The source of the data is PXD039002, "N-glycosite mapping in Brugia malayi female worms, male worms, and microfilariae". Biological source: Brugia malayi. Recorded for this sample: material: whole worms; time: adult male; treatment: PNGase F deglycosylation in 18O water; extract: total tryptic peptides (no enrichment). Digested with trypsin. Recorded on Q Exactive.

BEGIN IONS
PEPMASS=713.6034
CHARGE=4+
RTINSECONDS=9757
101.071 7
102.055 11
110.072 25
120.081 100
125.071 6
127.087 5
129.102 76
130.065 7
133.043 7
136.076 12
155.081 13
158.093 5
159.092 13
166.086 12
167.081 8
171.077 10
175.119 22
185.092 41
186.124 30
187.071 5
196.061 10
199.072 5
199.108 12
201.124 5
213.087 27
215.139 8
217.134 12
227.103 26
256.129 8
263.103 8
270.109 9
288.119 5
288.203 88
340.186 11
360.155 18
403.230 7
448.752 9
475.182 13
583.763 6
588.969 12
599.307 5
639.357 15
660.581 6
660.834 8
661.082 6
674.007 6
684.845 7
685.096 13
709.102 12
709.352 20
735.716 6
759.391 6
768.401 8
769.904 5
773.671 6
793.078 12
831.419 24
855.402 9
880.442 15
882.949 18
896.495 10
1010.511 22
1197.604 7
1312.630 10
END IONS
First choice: DPFDTAGKPGTPEIIDWDKEHVDLR
How sure: very high
Modifications: none
Elemental formula: C127H191N33O42
Theoretical neutral mass: 2850.3824 Da
Error: +0.7 ppm
Protein: non-specific serine/threonine protein kinase (bma-unc-22, A0A0K0JSP5)
Peak assignments: 102.055 -> imm(E) | 110.072 -> imm(H) | 120.081 -> imm(F) | 127.087 -> int PG-CO | 155.081 -> int PG | 158.093 -> y1-NH3 | 159.092 -> imm(W) | 175.119 -> y1 | 185.092 -> a2 | 186.124 -> int GK | 199.108 -> int TP | 213.087 -> b2 | 227.103 -> int PE | 256.129 -> int PGT | 263.103 -> int FD | 270.109 -> int DTA-H2O | 288.119 -> int DTA | 288.203 -> y2 | 340.186 -> int PEI | 360.155 -> b3 | 403.230 -> y3 | 448.752 -> y7^2+ | 475.182 -> b4 | 588.969 -> y14^3+ | 599.307 -> y9^2+ | 639.357 -> y5 | 660.581 -> y23^4+ | 660.834 -> y23^4+ isotope | 661.082 -> y23^4+ 2nd isotope | 674.007 -> y17^3+ | 684.845 -> y24^4+ | 685.096 -> y24^4+ isotope | 709.102 -> parent-H2O^4+ | 709.352 -> parent-NH3^4+ | 735.716 -> y19^3+ | 759.391 -> y20^3+ | 768.401 -> y6 | 769.904 -> y12^2+ | 793.078 -> y21^3+ | 831.419 -> y22^3+ | 855.402 -> b23^3+ | 880.442 -> y23^3+ | 882.949 -> y14^2+ | 896.495 -> y7 | 1010.511 -> y17^2+ | 1197.604 -> y9 | 1312.630 -> y10